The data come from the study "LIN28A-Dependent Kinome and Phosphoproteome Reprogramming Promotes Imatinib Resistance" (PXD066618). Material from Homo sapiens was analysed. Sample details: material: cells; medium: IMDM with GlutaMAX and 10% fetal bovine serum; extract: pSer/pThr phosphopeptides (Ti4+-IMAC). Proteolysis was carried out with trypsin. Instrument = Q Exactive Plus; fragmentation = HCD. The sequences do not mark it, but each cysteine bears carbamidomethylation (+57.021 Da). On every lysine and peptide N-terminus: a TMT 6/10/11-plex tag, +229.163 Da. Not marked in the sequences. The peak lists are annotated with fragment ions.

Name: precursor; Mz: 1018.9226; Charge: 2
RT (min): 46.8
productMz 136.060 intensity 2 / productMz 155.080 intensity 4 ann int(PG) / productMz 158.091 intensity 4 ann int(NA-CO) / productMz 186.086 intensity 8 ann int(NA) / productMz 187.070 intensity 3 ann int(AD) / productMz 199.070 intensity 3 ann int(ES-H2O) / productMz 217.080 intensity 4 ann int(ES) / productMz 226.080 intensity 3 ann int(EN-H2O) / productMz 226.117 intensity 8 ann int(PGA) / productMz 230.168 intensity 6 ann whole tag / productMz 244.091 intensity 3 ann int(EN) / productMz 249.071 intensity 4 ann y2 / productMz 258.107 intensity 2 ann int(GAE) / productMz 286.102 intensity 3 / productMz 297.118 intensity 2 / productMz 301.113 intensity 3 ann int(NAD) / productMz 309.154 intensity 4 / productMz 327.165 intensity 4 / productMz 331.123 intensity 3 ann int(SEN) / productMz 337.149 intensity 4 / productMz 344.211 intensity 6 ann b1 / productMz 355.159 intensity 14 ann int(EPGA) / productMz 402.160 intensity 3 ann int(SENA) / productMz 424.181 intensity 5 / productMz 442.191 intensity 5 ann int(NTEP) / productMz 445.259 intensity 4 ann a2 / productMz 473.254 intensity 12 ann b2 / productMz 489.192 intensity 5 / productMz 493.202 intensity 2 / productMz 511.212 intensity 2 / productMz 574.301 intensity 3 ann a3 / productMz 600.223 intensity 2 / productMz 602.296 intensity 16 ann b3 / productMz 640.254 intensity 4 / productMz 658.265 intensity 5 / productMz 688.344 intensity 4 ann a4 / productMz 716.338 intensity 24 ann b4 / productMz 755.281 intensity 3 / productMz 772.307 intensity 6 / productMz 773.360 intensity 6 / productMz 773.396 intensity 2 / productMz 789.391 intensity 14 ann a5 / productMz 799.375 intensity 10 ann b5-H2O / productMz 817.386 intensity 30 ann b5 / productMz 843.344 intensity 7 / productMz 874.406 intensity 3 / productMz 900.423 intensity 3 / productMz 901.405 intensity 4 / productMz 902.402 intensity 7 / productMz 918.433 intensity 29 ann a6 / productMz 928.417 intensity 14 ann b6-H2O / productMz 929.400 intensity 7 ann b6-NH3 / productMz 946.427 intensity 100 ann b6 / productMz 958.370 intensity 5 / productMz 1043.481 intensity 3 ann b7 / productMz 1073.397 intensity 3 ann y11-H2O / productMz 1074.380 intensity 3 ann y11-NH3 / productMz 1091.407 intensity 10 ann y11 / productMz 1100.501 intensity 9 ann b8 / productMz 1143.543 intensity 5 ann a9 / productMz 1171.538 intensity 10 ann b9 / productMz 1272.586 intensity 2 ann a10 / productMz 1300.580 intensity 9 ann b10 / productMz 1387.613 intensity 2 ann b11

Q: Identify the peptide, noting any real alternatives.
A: NEENTEPGAESSENADD
Match probability: 0.99